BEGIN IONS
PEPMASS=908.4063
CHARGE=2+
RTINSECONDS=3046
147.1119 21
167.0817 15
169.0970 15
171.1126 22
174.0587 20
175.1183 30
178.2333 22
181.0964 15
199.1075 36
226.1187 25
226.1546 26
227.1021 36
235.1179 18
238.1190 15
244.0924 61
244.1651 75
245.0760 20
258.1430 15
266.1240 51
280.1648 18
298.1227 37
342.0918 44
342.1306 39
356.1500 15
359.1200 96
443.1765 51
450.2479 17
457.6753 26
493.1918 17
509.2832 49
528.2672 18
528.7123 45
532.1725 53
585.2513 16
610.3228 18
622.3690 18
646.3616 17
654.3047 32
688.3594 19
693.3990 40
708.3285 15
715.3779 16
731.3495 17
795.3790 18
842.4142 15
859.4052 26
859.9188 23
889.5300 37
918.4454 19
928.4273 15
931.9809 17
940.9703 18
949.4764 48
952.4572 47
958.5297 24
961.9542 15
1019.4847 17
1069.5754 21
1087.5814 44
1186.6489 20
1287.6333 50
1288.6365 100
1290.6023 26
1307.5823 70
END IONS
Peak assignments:
y1+: 147.1119
b1+: 174.0587
y2-H2O+: 226.1546
y2+: 244.1651
internal DQD: 359.1200
internal AIHQ: 450.2479
y4+: 509.2832
b4+: 532.1725
y5+: 622.3690
y6+: 693.3990
y13-H3PO4++: 715.3779
precursor-H3PO4++: 859.4052
y8+: 889.5300
y10-H3PO4+: 1087.5814
y11-H3PO4+: 1186.6489
Top candidate: (+42.01)-MDQDVES(+79.97)PVAIHQPK
Confidence: 99%
Formula: C74H119N20O29PS
Mass error: +3.9 ppm
Share of listed intensity explained: 29%
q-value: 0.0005
Species: Mus musculus
Measured neutral mass: 1814.798 Da
Residues the ladder does not order: D2-D4, V5-S7, P8-V9, H12-Q13

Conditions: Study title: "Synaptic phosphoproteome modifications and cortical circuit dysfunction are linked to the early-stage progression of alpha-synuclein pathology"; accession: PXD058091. Species sampled: Mus musculus. The peptides result from digestion with trypsin. Which instrument and fragmentation? Orbitrap Fusion Lumos and HCD.